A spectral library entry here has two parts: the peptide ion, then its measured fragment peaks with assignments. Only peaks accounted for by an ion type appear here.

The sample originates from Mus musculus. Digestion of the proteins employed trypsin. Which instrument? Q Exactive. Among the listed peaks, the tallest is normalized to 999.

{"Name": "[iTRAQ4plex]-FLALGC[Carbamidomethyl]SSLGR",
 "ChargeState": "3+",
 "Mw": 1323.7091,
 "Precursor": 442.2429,
 "mzs": [112.087, 120.081, 133.043, 145.108, 147.076, 157.061, 158.092, 171.112, 175.071, 175.119, 215.114, 218.059, 220.075, 232.140, 248.070, 264.182, 292.177, 328.198, 345.224, 377.267, 405.262, 432.256, 448.304, 476.299, 501.278, 502.261, 519.288, 561.389, 589.383, 646.403, 679.320, 736.341],
 "intensities": [35, 239, 197, 181, 21, 36, 196, 20, 20, 694, 148, 28, 22, 216, 22, 63, 251, 78, 214, 46, 386, 324, 102, 999, 42, 21, 545, 35, 96, 61, 112, 123],
 "annotation": ["imm(R-NH3)", "imm(F)", "imm(C(cam))", "tag ion", "internal SS-CO", "internal SS-H2O", "y1-NH3", "internal LG", "internal SS", "y1", "y2-NH3", "internal GC[Carbamidomethyl]", "internal C[Carbamidomethyl]S-CO", "y2", "internal C[Carbamidomethyl]S", "a1", "b1", "y3-NH3", "y3", "a2", "b2", "y4", "a3", "b3", "y5-H2O", "y5-NH3", "y5", "a4", "b4", "b5", "y6", "y7"]}
Probability: 99%

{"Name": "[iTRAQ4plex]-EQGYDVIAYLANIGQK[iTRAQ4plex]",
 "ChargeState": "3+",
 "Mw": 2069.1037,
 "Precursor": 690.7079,
 "mzs": [102.055, 136.076, 145.108, 157.134, 185.128, 186.087, 200.139, 207.113, 228.134, 235.107, 246.157, 249.160, 274.152, 277.154, 291.215, 299.171, 348.192, 401.264, 402.210, 402.247, 419.274, 459.231, 459.269, 476.295, 589.379, 594.300, 622.296, 686.396, 703.422, 719.313, 737.323, 757.433, 774.460, 808.398, 836.391, 870.520, 887.544, 921.476, 931.464, 949.475, 1020.512, 1033.585, 1050.608, 1104.619, 1155.580, 1183.576],
 "intensities": [17, 728, 58, 28, 36, 50, 54, 54, 29, 45, 19, 70, 29, 52, 340, 47, 49, 35, 48, 90, 70, 62, 40, 657, 175, 52, 107, 59, 205, 18, 970, 88, 264, 67, 999, 38, 92, 18, 18, 343, 440, 25, 47, 18, 19, 63],
 "annotation": ["imm(E)", "imm(Y)", "tag ion", "internal IA-CO", "internal IA", "internal QG", "internal NI-CO", "internal AY-CO", "internal NI", "internal AY", "a1", "internal YL-CO", "b1", "internal YL", "y1", "internal LAN", "internal IAY", "y2-H2O", "b2", "y2-NH3", "y2", "b3", "y3-NH3", "y3", "y4", "a4", "b4", "y5-NH3", "y5", "b5-H2O", "b5", "y6-NH3", "y6", "a6", "b6", "y7-NH3", "y7", "a7", "b7-H2O", "b7", "b8", "y8-NH3", "y8", "y9-NH3", "a9", "b9"]}
Probability: 99%

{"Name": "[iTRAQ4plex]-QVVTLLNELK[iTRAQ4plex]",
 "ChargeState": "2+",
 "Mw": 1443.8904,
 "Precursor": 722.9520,
 "mzs": [145.108, 197.129, 201.123, 215.139, 228.134, 244.092, 245.172, 273.168, 291.214, 300.191, 344.241, 357.177, 372.236, 404.299, 443.307, 454.277, 470.259, 471.304, 515.331, 533.342, 554.342, 572.353, 630.360, 647.384, 667.428, 685.437, 714.443, 760.469, 798.518, 873.554, 912.564, 974.600, 1056.648, 1073.669, 1172.740],
 "intensities": [537, 83, 48, 73, 73, 67, 174, 863, 999, 40, 110, 91, 541, 555, 65, 40, 49, 375, 101, 163, 372, 147, 67, 334, 144, 163, 51, 313, 67, 140, 52, 296, 51, 163, 123],
 "annotation": ["tag ion", "internal TL-H2O", "internal VT", "internal TL", "internal LN", "internal NE", "a1", "b1", "y1", "internal VVT", "a2", "internal LNE", "b2", "y2", "a3", "b3-NH3", "internal LLNE", "b3", "y3-H2O", "y3", "b4-H2O", "b4", "y4-NH3", "y4", "b5-H2O", "b5", "precursor-NH3++", "y5", "b6", "y6", "b7", "y7", "y8-NH3", "y8", "y9"]}
Probability: 99%